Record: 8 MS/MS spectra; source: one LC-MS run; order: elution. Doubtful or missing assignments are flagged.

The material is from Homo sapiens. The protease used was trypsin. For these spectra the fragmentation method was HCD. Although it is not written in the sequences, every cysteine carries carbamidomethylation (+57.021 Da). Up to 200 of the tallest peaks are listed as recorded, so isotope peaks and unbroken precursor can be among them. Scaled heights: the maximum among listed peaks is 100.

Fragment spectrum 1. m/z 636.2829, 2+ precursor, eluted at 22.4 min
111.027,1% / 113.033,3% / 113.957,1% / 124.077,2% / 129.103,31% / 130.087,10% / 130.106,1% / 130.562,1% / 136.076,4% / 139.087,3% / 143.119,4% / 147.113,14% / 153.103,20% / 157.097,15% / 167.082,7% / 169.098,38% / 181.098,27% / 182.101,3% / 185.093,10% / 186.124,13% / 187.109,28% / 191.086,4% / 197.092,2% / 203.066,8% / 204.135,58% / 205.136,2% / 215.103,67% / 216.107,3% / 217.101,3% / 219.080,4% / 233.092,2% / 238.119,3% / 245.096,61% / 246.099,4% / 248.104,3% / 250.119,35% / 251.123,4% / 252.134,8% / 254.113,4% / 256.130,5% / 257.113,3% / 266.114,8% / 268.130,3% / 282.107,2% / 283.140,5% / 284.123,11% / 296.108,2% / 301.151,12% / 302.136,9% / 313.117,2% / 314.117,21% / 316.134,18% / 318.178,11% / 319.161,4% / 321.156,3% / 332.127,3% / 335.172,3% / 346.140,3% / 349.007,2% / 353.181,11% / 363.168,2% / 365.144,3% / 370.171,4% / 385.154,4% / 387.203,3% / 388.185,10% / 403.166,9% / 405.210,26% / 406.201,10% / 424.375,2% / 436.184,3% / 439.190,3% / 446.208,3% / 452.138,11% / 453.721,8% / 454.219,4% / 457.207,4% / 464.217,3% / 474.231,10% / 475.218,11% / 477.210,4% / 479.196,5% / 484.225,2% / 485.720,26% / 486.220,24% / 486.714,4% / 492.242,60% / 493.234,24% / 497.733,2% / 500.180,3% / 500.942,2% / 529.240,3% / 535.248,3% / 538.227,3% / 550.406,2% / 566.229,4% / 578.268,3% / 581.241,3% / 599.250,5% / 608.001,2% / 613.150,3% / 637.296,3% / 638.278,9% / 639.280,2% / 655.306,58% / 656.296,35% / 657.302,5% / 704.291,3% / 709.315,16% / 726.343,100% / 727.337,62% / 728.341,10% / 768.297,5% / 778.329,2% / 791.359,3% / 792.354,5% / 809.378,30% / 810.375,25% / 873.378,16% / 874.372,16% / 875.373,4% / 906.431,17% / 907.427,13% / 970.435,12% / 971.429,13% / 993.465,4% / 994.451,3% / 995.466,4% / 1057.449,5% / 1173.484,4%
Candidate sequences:
#1 VDSPM(ox)AYSSNGK	0.99
Protein match: Occludin (OCLN, Q16625)
Position in protein: 319-330
Protein's organism: Homo sapiens
Peak identities: y1-H2O+ at 129.10, y1-NH3+ at 130.09, y1-H2O+ M+1 at 130.11, Imm-Y at 136.08, y1+ at 147.11, int SP-CO at 157.10, int SP-H2O at 167.08, int SP at 185.09, y2-H2O+ at 186.12, a2+ at 187.11, int M(ox)A-CO at 191.09, b2-H2O+ at 197.09, int DS at 203.07, y2+ at 204.14, y2+ M+1 at 205.14, b2+ at 215.10, b2+ M+1 at 216.11, int PM(ox)-CO at 217.10, int M(ox)A at 219.08, int PM(ox) at 245.10, int PM(ox) M+1 at 246.10, b3-H2O+ at 284.12, y3-NH3+ at 301.15, b3+ at 302.14, int SPM(ox)-H2O at 314.12, int PM(ox)A at 316.13, y3+ at 318.18, int SPM(ox) at 332.13, y4-H2O+ at 387.20, y4-NH3+ at 388.19, int SPM(ox)A at 403.17, y4+ at 405.21, y9-CH4SO++ at 453.72, y9-CH4SO++ M+1 at 454.22, y5-H2O+ at 474.23, y5-NH3+ at 475.22, y9-NH3++ at 477.21, int PM(ox)AY at 479.20, y9++ at 485.72, y9++ M+1 at 486.22, y5+ at 492.24, y10++ at 529.24, int PM(ox)AYS at 566.23, b6-H2O+ at 599.25, y6-NH3+ at 638.28, y6-NH3+ M+1 at 639.28, y6+ at 655.31, y7-NH3+ at 709.32, y7+ at 726.34, y8-CH4SO+ at 809.38, y8-CH4SO+ M+1 at 810.38, y8+ at 873.38, y9-CH4SO+ at 906.43, y9-CH4SO+ M+1 at 907.43, y9+ at 970.44, y9+ M+1 at 971.43, y10-CH4SO+ at 993.47

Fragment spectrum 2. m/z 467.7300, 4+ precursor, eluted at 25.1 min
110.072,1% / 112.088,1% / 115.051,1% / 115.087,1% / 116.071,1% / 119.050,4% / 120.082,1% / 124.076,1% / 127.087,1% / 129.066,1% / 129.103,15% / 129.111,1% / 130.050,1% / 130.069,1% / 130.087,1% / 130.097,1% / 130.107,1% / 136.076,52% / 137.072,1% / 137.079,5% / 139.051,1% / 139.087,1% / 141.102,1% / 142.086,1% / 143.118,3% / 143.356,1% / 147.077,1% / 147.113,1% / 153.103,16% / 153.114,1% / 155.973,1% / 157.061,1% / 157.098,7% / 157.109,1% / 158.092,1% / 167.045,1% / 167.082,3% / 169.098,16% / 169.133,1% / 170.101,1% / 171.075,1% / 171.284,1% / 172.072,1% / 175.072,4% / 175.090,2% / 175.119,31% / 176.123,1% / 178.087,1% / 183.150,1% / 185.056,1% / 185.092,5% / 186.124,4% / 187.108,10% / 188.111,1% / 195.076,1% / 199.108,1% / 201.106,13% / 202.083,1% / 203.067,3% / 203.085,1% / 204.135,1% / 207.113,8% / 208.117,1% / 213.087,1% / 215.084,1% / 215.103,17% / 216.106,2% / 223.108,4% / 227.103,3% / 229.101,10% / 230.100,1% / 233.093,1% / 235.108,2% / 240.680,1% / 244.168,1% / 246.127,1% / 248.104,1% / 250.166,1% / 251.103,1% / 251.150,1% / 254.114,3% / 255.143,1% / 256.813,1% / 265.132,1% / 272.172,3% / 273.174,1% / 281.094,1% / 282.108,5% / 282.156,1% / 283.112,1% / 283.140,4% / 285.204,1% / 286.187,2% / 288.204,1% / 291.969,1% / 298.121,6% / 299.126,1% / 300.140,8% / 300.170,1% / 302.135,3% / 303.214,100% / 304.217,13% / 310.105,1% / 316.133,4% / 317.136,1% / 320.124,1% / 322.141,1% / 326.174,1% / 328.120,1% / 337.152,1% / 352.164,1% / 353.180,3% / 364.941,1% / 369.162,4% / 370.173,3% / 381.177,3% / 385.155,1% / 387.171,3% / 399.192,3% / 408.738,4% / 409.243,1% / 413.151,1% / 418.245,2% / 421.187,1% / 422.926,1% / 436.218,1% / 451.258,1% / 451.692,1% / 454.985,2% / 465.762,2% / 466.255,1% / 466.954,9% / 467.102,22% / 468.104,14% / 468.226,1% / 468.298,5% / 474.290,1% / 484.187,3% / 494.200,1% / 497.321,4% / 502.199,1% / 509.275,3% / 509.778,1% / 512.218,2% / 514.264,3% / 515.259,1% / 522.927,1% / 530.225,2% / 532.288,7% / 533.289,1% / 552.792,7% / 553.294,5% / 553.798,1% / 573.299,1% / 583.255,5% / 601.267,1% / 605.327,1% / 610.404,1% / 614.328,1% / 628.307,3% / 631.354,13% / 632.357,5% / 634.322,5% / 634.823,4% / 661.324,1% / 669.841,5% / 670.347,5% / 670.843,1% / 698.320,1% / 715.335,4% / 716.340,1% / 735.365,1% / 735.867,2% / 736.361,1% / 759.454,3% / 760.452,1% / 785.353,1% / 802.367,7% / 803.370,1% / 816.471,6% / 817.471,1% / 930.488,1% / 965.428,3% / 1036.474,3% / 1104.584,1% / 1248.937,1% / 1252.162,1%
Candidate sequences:
#1 VDSPMAYSSNGKVNDKR	0.99
Protein match: Occludin (OCLN, Q16625)
Position in protein: 319-335
Protein's organism: Homo sapiens
Peak identities: Imm-R-NH3 at 112.09, Imm-Y at 136.08, Imm-Y M+1 at 137.08, int SS-CO at 147.08, int SS-H2O at 157.06, int SP-CO at 157.10, y1-H2O+ at 157.11, y1-NH3+ at 158.09, int SP-H2O at 167.08, int NG at 172.07, int SS at 175.07, int MA-CO at 175.09, y1+ at 175.12, y1+ M+1 at 176.12, int DS-H2O at 185.06, int SP at 185.09, int GK at 186.12, a2+ at 187.11, a2+ M+1 at 188.11, int PM-CO at 201.11, int SN at 202.08, int DS at 203.07, int MA at 203.09, int AY-CO at 207.11, int AY-CO M+1 at 208.12, b2+ at 215.10, b2+ M+1 at 216.11, int YS-CO at 223.11, int PM at 229.10, int YS-H2O at 233.09, int AY at 235.11, int YS at 251.10, y2-H2O+ at 285.20, y2-NH3+ at 286.19, int SPM-H2O at 298.12, int SPM-H2O M+1 at 299.13, int PMA at 300.14, int NGK at 300.17, b3+ at 302.14, y2+ at 303.21, y2+ M+1 at 304.22, int SPM at 316.13, int SPM M+1 at 317.14, int AYS at 322.14, b4-H2O+ at 381.18, int SPMA at 387.17, b4+ at 399.19, y7++ at 408.74, y7++ M+1 at 409.24, y3+ at 418.25, y8++ at 465.76, y9++ at 509.28, y9++ M+1 at 509.78, b5-H2O+ at 512.22, y4-H2O+ at 514.26, y4-NH3+ at 515.26, y14+++ at 522.93, b5+ at 530.23, y4+ at 532.29, y4+ M+1 at 533.29, y10++ at 552.79, y10++ M+1 at 553.29, y10++ M+2 at 553.80, b6-H2O+ at 583.26, b6+ at 601.27, y5-NH3+ at 614.33, y5+ at 631.35, y5+ M+1 at 632.36, y11++ at 634.32, y11++ M+1 at 634.82, y12-NH3++ at 661.32, y12++ at 669.84, y12++ M+1 at 670.35, y12++ M+2 at 670.84, y13++ at 735.37, y6+ at 759.45, y6+ M+1 at 760.45, y7+ at 816.47, y7+ M+1 at 817.47, y10+ at 1104.58

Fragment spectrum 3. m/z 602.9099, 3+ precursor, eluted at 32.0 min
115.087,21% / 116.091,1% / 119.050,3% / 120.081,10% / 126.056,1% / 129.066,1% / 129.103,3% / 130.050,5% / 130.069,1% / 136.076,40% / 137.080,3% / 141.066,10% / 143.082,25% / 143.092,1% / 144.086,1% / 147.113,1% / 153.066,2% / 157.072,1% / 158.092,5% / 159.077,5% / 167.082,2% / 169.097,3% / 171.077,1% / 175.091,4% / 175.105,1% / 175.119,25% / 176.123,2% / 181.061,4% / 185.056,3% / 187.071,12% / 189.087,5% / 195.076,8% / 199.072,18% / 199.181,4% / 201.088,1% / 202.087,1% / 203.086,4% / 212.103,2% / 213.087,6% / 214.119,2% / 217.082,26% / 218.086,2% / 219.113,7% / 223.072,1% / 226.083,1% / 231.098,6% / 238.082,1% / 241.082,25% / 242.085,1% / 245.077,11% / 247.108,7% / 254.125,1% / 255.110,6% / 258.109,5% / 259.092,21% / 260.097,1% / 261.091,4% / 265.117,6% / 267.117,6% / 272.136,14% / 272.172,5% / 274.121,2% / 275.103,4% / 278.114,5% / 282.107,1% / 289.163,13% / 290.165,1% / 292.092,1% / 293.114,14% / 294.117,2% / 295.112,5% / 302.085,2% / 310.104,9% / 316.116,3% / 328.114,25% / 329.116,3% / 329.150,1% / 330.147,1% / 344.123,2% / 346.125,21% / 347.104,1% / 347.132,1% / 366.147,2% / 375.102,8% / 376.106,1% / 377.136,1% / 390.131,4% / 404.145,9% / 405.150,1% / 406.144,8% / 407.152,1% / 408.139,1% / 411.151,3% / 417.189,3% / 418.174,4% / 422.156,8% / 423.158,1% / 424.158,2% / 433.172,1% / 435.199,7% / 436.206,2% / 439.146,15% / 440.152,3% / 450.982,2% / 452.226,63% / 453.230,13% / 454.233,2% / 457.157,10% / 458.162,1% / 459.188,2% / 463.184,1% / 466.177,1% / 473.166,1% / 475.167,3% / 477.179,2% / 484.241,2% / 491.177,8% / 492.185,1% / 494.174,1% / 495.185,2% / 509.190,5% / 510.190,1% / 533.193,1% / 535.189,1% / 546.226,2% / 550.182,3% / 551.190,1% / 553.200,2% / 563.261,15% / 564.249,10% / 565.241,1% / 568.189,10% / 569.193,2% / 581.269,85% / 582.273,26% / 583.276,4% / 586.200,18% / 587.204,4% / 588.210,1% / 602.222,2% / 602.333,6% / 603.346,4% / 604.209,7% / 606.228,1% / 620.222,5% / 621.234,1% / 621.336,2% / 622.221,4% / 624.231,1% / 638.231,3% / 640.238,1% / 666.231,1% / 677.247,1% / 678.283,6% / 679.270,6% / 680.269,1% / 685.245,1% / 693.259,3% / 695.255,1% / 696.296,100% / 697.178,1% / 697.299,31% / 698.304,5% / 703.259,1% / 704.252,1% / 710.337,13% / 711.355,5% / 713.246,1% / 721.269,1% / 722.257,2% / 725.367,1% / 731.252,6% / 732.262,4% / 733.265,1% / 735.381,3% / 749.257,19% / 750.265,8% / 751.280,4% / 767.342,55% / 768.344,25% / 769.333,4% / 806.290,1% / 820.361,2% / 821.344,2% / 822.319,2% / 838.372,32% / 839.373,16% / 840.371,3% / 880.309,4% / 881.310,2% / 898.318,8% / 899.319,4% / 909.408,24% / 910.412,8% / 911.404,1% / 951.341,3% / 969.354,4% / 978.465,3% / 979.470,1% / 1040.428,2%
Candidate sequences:
#1 EESEEYMAAADEYNR	0.99
Protein match: Occludin (OCLN, Q16625)
Position in protein: 469-483
Protein's organism: Homo sapiens
Peak identities: int AA-CO at 115.09, int AA-CO M+1 at 116.09, Imm-Y at 136.08, Imm-Y M+1 at 137.08, int AA at 143.08, int AA M+1 at 144.09, y1-NH3+ at 158.09, int AD-CO at 159.08, int MA-CO at 175.09, y1+ at 175.12, y1+ M+1 at 176.12, int AD at 187.07, int ES-CO at 189.09, int ES-H2O at 199.07, int MA at 203.09, int AAA at 214.12, int ES at 217.08, int ES M+1 at 218.09, a2+ at 231.10, b2-H2O+ at 241.08, b2-H2O+ M+1 at 242.09, int DE at 245.08, int AAD at 258.11, b2+ at 259.09, b2+ M+1 at 260.10, int EY-CO at 265.12, int YM-CO at 267.12, y2-NH3+ at 272.14, int MAA at 274.12, int EY-H2O at 275.10, int YN at 278.11, y2+ at 289.16, y2+ M+1 at 290.17, int EY at 293.11, int EY M+1 at 294.12, int YM at 295.11, int ADE at 316.12, b3-H2O+ at 328.11, b3-H2O+ M+1 at 329.12, b3+ at 346.13, int YMA at 366.15, int DEY-H2O at 390.13, int EEY-H2O at 404.15, int EEY-H2O M+1 at 405.15, int EYM-H2O at 406.14, int EYM-H2O M+1 at 407.15, int DEY at 408.14, int EEY at 422.16, int EEY M+1 at 423.16, int EYM at 424.16, y3-NH3+ at 435.20, y3-NH3+ M+1 at 436.21, y3+ at 452.23, y3+ M+1 at 453.23, y3+ M+2 at 454.23, b4-H2O+ at 457.16, b4-H2O+ M+1 at 458.16, b4+ at 475.17, int SEEY at 509.19, int SEEY M+1 at 510.19, int EEYM at 553.20, y4-H2O+ at 563.26, y4+ at 581.27, y4+ M+1 at 582.27, y4+ M+2 at 583.28, b5-H2O+ at 586.20, b5-H2O+ M+1 at 587.20, b5-H2O+ M+2 at 588.21, y5-H2O+ at 678.28, y5-NH3+ at 679.27, y5-NH3+ M+1 at 680.27, y5+ at 696.30, y5+ M+1 at 697.30, y5+ M+2 at 698.30, b6-H2O+ at 749.26, b6-H2O+ M+1 at 750.27, y7-H2O+ at 820.36, y7-NH3+ at 821.34, y7+ at 838.37, y7+ M+1 at 839.37, y7+ M+2 at 840.37, b7-H2O+ at 880.31, b7-H2O+ M+1 at 881.31, b7+ at 898.32, b7+ M+1 at 899.32, y8+ at 909.41, y8+ M+1 at 910.41, b8-H2O+ at 951.34, b8+ at 969.35

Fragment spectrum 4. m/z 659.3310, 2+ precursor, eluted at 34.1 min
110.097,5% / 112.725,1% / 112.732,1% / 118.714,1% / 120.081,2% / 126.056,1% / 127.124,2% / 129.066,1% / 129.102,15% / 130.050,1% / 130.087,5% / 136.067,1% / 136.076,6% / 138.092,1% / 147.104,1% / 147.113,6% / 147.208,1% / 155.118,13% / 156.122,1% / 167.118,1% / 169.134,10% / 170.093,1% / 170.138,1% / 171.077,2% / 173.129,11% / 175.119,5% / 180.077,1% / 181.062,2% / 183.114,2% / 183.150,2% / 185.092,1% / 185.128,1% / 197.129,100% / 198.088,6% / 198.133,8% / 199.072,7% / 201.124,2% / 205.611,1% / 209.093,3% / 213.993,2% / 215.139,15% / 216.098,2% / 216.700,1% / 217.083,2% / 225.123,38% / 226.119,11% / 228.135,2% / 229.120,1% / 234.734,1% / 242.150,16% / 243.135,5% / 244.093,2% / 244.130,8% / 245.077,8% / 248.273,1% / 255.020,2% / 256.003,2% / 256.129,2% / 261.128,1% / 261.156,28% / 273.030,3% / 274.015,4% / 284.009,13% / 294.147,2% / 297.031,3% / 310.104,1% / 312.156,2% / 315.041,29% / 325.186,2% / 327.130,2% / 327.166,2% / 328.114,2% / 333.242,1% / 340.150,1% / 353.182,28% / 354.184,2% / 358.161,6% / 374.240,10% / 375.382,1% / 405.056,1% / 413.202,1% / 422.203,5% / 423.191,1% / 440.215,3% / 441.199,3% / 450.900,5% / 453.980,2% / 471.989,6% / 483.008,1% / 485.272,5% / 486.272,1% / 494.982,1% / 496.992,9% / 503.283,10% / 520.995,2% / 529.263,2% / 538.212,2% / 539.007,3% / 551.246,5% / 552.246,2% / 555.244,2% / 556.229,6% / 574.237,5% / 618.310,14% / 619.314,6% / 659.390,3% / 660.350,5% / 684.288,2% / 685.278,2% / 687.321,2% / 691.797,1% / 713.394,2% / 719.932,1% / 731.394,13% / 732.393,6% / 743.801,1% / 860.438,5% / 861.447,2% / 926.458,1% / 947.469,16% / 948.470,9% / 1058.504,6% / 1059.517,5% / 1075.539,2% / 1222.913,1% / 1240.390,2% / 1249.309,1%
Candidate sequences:
#1 (ac)-SLQSELDEINK	0.99
Protein match: Occludin (OCLN, Q16625)
Position in protein: 445-455
Protein's organism: Homo sapiens
Peak identities: y1-H2O+ at 129.10, b1+ at 130.05, y1-NH3+ at 130.09, y1+ at 147.11, a2+ at 215.14, b2-H2O+ at 225.12, b2+ at 243.14, y2-NH3+ at 244.13, y2+ at 261.16, int ELD-H2O at 340.15, b3-H2O+ at 353.18, b3-H2O+ M+1 at 354.18, int ELD at 358.16, y3+ at 374.24, b4-H2O+ at 440.22, b4-NH3+ at 441.20, y4-H2O+ at 485.27, y4-H2O+ M+1 at 486.27, y4+ at 503.28, y9-H2O++ at 529.26, y5+ at 618.31, y5+ M+1 at 619.31, y6+ at 731.39, y6+ M+1 at 732.39, y7+ at 860.44, y7+ M+1 at 861.45, y8+ at 947.47, y8+ M+1 at 948.47, y9-NH3+ at 1058.50

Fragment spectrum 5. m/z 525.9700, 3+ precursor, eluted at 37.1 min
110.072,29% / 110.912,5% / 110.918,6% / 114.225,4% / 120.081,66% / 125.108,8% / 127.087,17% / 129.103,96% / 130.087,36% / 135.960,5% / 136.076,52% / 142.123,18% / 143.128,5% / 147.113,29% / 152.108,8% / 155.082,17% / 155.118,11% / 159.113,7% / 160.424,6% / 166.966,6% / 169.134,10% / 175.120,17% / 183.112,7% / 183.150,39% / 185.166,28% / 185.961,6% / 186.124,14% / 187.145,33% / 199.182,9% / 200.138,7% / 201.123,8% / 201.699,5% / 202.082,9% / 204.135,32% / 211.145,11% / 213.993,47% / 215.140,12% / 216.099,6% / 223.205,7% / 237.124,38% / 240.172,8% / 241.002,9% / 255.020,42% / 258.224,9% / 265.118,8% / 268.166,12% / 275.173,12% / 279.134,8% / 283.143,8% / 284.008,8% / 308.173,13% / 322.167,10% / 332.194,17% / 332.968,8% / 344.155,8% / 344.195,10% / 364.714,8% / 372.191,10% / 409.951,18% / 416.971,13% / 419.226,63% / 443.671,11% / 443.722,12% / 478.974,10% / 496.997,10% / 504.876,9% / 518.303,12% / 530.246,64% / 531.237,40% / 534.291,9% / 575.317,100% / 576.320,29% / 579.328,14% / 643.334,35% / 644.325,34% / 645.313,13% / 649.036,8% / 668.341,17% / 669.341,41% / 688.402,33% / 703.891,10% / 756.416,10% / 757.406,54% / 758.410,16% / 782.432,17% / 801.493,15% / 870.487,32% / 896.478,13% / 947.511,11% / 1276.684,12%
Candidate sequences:
#1 QPQGHLLLIGVSGAGK picked at isotope +1	0.85
Protein match: Cytoplasmic dynein 1 heavy chain 1 (DYNC1H1, Q14204)
Position in protein: 2928-2943
Protein's organism: Homo sapiens
Peak identities: Imm-H at 110.07, y1-H2O+ at 129.10, y1-NH3+ at 130.09, y1+ at 147.11, y2-H2O+ at 186.12, y2+ at 204.14, int SGA at 216.10, y3+ at 275.17, int PQG at 283.14, int GHL at 308.17, b6-H2O++ at 322.17, y4+ at 332.19, y5+ at 419.23, b5-H2O+ at 530.25, b5-NH3+ at 531.24, y7+ at 575.32, y7+ M+1 at 576.32, b6-H2O+ at 643.33, y8+ at 688.40, b7-H2O+ at 756.42, b7-NH3+ at 757.41, b7-NH3+ M+1 at 758.41, y9+ at 801.49, b8-NH3+ at 870.49

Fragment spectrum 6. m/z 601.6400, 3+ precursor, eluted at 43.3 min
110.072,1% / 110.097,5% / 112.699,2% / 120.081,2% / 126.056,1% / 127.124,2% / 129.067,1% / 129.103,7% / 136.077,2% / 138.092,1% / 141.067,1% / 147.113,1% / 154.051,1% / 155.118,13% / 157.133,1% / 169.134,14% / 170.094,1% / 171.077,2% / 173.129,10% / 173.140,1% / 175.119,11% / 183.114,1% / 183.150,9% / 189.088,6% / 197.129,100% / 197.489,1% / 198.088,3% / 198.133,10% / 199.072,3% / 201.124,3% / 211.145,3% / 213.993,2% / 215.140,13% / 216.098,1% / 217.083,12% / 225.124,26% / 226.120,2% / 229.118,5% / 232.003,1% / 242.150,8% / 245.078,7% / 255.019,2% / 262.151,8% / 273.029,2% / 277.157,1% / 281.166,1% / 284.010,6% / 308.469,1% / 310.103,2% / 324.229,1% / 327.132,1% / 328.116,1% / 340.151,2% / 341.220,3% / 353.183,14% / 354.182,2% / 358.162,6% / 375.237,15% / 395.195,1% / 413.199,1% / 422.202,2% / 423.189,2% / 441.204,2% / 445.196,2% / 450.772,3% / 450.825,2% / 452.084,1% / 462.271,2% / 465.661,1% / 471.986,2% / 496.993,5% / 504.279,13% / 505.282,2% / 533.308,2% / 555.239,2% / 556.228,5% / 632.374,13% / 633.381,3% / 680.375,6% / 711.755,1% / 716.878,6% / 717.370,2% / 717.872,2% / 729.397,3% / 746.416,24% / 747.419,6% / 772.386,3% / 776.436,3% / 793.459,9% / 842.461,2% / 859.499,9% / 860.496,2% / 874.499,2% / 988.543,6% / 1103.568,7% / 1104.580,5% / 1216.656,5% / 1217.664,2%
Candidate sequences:
#1 (ac)-SLQSELDEINKELSR	0.90
Protein match: Occludin (OCLN, Q16625)
Position in protein: 445-459
Protein's organism: Homo sapiens
Peak identities: y1+ at 175.12, a2+ at 215.14, b2-H2O+ at 225.12, y2+ at 262.15, int ELD-H2O at 340.15, b3-H2O+ at 353.18, int ELD at 358.16, y3+ at 375.24, int SELD at 445.20, y4+ at 504.28, y4+ M+1 at 505.28, y5+ at 632.37, y5+ M+1 at 633.38, y6-NH3+ at 729.40, y6+ at 746.42, y6+ M+1 at 747.42, y13-NH3++ at 772.39, y7+ at 859.50, y7+ M+1 at 860.50, y8+ at 988.54, y9+ at 1103.57, y9+ M+1 at 1104.58, y10+ at 1216.66, y10+ M+1 at 1217.66

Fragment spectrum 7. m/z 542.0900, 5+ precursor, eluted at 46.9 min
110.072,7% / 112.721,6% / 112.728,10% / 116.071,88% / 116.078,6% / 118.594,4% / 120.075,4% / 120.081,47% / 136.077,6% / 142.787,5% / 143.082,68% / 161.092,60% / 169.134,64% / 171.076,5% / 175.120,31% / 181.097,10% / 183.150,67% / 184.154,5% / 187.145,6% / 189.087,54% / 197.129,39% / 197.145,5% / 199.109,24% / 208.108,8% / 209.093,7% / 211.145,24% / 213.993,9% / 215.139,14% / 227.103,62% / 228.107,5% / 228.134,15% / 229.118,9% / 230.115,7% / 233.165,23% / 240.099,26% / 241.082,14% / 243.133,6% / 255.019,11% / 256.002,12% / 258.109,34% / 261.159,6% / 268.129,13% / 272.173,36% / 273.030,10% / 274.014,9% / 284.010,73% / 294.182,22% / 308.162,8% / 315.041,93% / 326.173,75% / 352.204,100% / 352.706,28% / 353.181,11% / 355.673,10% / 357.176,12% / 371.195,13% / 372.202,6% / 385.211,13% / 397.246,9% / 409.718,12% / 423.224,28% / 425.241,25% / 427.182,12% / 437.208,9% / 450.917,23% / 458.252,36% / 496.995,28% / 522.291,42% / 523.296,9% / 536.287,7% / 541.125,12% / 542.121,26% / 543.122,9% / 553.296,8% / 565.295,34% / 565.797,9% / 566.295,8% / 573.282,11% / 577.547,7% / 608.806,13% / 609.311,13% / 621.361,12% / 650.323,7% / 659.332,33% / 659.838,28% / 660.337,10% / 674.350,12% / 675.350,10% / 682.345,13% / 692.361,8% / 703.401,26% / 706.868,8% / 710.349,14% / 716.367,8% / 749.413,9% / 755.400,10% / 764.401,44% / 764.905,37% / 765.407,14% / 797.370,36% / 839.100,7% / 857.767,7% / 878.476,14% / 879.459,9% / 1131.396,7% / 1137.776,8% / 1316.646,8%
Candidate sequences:
#1 STPVPEVVQELPLTSPVDDFRQPR	0.90
Protein match: Occludin (OCLN, Q16625)
Position in protein: 344-367
Protein's organism: Homo sapiens
Peak identities: Imm-F at 120.08, a2+ at 161.09, b2-H2O+ at 171.08, y1+ at 175.12, b2+ at 189.09, b3-H2O+ at 268.13, y2+ at 272.17, int PVP at 294.18, int VPE-H2O at 308.16, int VPE at 326.17, y5++ at 352.20, y5++ M+1 at 352.71, int QEL-H2O at 353.18, int VQE at 357.18, int QEL at 371.20, b4+ at 385.21, y6++ at 409.72, int PVPE at 423.22, int VPEV at 425.24, int PVDD at 427.18, int PVPEV at 522.29, int PVPEV M+1 at 523.30, int PEVVQ at 553.30, y9++ at 565.30, y9++ M+1 at 565.80, y9++ M+2 at 566.30, y10++ at 608.81, y10++ M+1 at 609.31, int PVPEVV at 621.36, y11-H2O++ at 650.32, y11++ at 659.33, y11++ M+1 at 659.84, y11++ M+2 at 660.34, int PEVVQE at 682.35, b7-H2O+ at 692.36, y5+ at 703.40, y12-H2O++ at 706.87, y13-H2O++ at 755.40, y13++ at 764.40, y13++ M+1 at 764.91, y13++ M+2 at 765.41

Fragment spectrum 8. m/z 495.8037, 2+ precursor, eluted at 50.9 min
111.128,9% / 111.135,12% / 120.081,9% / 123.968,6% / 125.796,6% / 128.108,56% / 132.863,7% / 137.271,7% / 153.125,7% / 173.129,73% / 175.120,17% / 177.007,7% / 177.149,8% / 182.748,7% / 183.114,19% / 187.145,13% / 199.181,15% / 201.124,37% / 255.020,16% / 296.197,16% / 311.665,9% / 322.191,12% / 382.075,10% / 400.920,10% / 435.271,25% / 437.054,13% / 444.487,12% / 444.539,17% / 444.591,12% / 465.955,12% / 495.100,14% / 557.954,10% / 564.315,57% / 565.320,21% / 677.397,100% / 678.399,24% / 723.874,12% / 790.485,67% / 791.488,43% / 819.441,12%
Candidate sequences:
#1 VTILELFR	0.60
#2 ISLIQ(deam)IFR	0.30
Peak identities for the leading candidate: Imm-F at 120.08, a2+ at 173.13, y1+ at 175.12, b2-H2O+ at 183.11, b2+ at 201.12, b3-H2O+ at 296.20, y2+ at 322.19, y3+ at 435.27, y4+ at 564.32, y4+ M+1 at 565.32, y5+ at 677.40, y5+ M+1 at 678.40, y6+ at 790.49, y6+ M+1 at 791.49